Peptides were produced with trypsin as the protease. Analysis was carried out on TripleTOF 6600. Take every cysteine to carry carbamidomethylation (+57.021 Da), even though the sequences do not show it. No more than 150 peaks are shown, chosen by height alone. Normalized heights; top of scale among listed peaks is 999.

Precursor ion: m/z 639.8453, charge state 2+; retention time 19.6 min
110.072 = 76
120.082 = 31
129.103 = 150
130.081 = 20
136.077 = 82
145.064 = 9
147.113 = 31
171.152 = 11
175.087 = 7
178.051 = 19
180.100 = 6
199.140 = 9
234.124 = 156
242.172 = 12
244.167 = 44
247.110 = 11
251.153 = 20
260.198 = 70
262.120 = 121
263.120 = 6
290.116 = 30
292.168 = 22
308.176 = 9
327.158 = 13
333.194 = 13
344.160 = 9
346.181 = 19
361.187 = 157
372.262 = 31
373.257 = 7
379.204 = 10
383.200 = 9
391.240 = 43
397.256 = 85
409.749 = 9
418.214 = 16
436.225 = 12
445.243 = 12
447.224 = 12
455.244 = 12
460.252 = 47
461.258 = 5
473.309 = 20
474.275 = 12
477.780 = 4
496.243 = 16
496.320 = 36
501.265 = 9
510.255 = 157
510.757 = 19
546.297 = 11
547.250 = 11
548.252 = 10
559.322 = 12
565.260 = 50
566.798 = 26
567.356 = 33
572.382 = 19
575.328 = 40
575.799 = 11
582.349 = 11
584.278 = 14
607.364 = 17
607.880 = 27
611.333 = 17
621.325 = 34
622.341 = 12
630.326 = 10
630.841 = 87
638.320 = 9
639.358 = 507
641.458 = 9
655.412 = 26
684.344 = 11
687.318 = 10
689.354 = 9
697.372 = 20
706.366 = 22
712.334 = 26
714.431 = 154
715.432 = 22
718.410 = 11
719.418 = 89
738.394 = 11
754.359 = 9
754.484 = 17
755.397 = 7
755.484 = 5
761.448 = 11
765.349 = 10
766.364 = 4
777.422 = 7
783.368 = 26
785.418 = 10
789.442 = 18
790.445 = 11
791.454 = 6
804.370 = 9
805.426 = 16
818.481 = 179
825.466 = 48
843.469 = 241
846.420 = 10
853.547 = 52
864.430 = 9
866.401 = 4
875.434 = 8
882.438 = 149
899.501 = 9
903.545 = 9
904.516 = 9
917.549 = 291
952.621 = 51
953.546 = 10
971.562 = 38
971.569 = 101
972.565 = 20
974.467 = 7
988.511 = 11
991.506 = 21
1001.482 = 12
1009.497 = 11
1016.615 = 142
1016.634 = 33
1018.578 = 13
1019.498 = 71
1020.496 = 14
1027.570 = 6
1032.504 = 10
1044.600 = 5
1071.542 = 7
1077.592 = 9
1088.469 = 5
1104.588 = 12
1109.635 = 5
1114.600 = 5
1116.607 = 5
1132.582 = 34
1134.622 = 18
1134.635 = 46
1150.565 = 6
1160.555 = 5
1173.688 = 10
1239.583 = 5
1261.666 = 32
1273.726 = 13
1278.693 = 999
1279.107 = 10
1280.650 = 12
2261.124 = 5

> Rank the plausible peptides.
GSYKEFAVHLK [confident, 99%]

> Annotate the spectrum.
110.072 (imm H); 120.082 (imm F); 129.103 (y1-H2O); 136.077 (imm Y); 145.064 (b2); 147.113 (y1); 260.198 (y2); 290.116 (b3-H2O); 397.256 (y3); 418.214 (b4-H2O); 436.225 (b4); 447.224 (int(EFAV)); 455.244 (int(FAVH)); 477.780 (y8-NH3^2); 496.320 (y4); 510.255 (b9^2); 510.757 (b9^2 iso1); 547.250 (b5-H2O); 565.260 (b5); 566.798 (b10^2); 567.356 (y5); 611.333 (y10^2); 630.841 (p-H2O^2); 712.334 (b6); 714.431 (y6); 715.432 (y6 iso1); 765.349 (b7-H2O); 783.368 (b7); 825.466 (y7-H2O); 843.469 (y7); 864.430 (b8-H2O); 882.438 (b8); 971.569 (y8); 972.565 (y8 iso1); 991.506 (a9); 1001.482 (b9-H2O); 1019.498 (b9); 1020.496 (b9 iso1); 1104.588 (a10); 1132.582 (b10); 1134.635 (y9); 1278.693 (p)

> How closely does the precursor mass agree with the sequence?
The deviation from the calculated m/z of 639.8457 is -0.6 ppm.